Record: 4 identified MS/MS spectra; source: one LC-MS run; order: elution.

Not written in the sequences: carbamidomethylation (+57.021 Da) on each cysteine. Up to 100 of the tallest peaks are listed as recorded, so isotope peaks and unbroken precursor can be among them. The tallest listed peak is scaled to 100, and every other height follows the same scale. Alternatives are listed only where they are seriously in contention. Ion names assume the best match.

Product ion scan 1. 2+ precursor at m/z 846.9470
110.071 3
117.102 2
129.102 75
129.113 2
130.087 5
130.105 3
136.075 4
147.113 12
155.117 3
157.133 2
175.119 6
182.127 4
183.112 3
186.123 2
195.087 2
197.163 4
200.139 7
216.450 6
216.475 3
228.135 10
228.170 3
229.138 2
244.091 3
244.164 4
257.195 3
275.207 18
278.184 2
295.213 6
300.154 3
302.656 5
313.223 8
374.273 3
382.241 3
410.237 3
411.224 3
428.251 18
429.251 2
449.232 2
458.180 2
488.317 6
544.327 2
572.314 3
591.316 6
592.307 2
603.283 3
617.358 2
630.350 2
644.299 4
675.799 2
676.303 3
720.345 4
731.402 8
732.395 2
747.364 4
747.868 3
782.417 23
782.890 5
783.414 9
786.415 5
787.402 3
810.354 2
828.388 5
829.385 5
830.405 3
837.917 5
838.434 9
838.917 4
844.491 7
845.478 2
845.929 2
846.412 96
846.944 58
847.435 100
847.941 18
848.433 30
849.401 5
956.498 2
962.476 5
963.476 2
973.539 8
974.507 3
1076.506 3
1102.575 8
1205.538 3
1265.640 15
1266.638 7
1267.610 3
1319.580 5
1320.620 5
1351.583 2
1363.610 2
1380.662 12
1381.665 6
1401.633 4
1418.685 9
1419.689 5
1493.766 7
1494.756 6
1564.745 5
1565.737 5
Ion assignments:
  129.102 y1-H2O
  130.087 y1-NH3
  130.105 y1-H2O M+1
  136.075 immonium Y
  147.113 y1
  182.127 b2-H2O
  183.112 b2-NH3
  200.139 b2
  228.135 LN internal
  228.170 VK internal
  229.138 LN internal M+1
  244.091 NE internal
  257.195 y2-H2O
  275.207 y2
  295.213 b3-H2O
  300.154 ALD internal
  313.223 b3
  374.273 y3
  410.237 b4-H2O
  411.224 b4-NH3
  428.251 b4
  429.251 b4 M+1
  488.317 y4
  591.316 b5
  603.283 b10++
  617.358 y5
  720.345 b6
  731.402 y6
  747.364 y12++
  747.868 y12++ M+1
  782.890 y13++
  838.434 parent-NH3++
  844.491 y7
  846.944 parent++
  849.401 b7
  956.498 y8-NH3
  962.476 b8
  963.476 b8 M+1
  973.539 y8
  1076.506 b9
  1102.575 y9
  1265.640 y10
  1266.638 y10 M+1
  1363.610 y11-NH3
  1380.662 y11
  1381.665 y11 M+1
  1401.633 b12-NH3
  1418.685 b12
  1419.689 b12 M+1
  1493.766 y12
Sequence: KALDYEELNENVKK
ID confidence: secure

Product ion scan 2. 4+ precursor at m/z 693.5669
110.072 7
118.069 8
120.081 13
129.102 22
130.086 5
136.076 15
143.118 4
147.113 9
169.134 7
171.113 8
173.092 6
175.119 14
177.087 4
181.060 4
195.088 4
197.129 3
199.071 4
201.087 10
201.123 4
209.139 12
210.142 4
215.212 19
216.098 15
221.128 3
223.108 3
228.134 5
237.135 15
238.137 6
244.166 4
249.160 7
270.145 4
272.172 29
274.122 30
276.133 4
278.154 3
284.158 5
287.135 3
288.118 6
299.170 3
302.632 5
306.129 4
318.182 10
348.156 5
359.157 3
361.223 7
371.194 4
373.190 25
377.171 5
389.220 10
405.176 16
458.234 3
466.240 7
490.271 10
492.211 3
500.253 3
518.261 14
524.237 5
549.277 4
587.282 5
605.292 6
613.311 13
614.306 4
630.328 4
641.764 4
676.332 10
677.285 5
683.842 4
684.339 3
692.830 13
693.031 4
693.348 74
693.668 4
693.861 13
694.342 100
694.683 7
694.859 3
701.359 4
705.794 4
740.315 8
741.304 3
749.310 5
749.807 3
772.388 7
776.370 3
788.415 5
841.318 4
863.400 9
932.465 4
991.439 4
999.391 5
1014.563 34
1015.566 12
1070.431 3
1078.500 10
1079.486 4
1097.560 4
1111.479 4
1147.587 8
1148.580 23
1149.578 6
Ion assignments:
  110.072 immonium H
  120.081 immonium F
  136.076 immonium Y
  175.119 y1
  199.071 b2-H2O
  466.240 y4
  613.311 y5
  641.764 b13++
  677.285 b14++
  705.794 b15++
  740.315 b16-H2O++
  749.310 b16++
  749.807 b16++ M+1
  776.370 y6
  863.400 y7
  1078.500 y10
  1079.486 y22-NH3++
Sequence: DTEGHGTHTSSTAAGSPVSGASYFGYAR
ID confidence: probable

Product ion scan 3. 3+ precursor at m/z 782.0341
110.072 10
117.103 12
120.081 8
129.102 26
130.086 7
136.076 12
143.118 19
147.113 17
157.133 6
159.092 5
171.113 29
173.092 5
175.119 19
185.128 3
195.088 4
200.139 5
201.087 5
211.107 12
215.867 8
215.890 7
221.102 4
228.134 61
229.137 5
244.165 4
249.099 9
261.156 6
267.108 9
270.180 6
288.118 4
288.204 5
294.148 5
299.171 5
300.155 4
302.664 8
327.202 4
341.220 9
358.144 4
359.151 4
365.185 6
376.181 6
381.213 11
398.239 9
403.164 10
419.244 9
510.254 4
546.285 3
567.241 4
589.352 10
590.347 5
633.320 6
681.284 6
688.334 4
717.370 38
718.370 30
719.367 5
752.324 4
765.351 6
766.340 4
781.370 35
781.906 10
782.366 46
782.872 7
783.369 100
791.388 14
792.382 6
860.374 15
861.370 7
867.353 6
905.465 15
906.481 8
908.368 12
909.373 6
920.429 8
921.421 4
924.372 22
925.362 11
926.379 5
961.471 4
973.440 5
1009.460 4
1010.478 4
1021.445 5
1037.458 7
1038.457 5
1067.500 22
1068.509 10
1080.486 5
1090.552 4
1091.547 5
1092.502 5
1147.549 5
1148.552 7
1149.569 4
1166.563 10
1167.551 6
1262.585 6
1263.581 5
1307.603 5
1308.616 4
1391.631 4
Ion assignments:
  129.102 y1-H2O
  130.086 y1-NH3
  136.076 immonium Y
  147.113 y1
  200.139 a2
  211.107 b2-NH3
  228.134 b2
  229.137 b2 M+1
  288.118 SEA internal
  294.148 y2
  300.155 LAD internal
  341.220 b3
  365.185 y3
  510.254 b5-NH3
  567.241 y5
  681.284 y6
  752.324 y7
  860.374 y9-CH4SO
  861.370 y9-CH4SO M+1
  867.353 y8
  924.372 y9
  1037.458 y10
  1038.457 y10 M+1
  1147.549 b10-H2O
  1148.552 b10-H2O M+1
Sequence: VQLADKYMSEAALGDANSDAM(+15.99)K
ID confidence: secure

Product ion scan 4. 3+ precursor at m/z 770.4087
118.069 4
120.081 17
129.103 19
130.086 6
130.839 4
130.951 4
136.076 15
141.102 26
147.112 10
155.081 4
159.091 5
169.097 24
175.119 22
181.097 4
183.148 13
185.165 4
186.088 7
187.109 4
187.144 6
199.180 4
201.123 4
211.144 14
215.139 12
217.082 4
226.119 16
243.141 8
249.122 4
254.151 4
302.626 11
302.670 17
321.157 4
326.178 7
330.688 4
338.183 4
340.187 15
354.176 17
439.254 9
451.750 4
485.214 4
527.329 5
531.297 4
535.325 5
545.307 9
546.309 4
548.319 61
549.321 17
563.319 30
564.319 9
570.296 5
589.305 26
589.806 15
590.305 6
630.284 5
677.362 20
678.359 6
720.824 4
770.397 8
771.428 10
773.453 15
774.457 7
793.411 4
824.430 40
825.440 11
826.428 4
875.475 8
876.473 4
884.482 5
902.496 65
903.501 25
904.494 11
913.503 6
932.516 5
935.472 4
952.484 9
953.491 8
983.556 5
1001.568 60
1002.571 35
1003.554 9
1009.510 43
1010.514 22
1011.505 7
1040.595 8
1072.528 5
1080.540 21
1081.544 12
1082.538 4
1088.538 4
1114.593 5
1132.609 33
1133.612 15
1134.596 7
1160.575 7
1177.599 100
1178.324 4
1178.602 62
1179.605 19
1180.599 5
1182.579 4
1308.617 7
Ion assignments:
  120.081 immonium F
  136.076 immonium Y
  169.097 b2-NH3
  175.119 y1
  183.148 LP-CO internal
  186.088 GQ internal
  187.144 TL-CO internal
  211.144 LP internal
  215.139 TL internal
  226.119 PAG internal
  321.157 y2-NH3
  330.688 b6++
  338.183 y2
  340.187 PLE internal
  354.176 PAGQ internal
  439.254 PLEV internal
  451.750 b8++
  531.297 y4-NH3
  535.325 a5
  545.307 b5-H2O
  546.309 b5-H2O M+1
  548.319 y4
  549.321 y4 M+1
  563.319 b5
  564.319 b5 M+1
  570.296 PLEVM internal
  589.305 y10++
  589.806 y10++ M+1
  590.305 y10++ M+2
  630.284 PAGQFE internal
  677.362 y5
  773.453 b7
  774.457 b7 M+1
  824.430 y6
  825.440 y6 M+1
  884.482 b8-H2O
  902.496 b8
  903.501 b8 M+1
  935.472 y7-NH3
  952.484 y7
  953.491 y7 M+1
  983.556 b9-H2O
  1001.568 b9
  1002.571 b9 M+1
  1009.510 y8
  1010.514 y8 M+1
  1080.540 y9
  1081.544 y9 M+1
  1082.538 y9 M+2
  1114.593 b10-H2O
  1132.609 b10
  1133.612 b10 M+1
  1160.575 y10-NH3
  1177.599 y10
  1178.602 y10 M+1
  1179.605 y10 M+2
  1180.599 y10 M+3
Sequence: KGYTLPLEVMPAGQFEPLYR
ID confidence: secure

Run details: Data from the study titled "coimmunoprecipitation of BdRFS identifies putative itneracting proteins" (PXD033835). Sample origin: Brachypodium distachyon. Recorded for this sample: material: leaf; health: healthy; extract: co-immunoprecipitation eluate, in-gel trypsin digest. Digestion of the proteins employed trypsin. MS2 spectra: HCD, acquired on Q Exactive HF.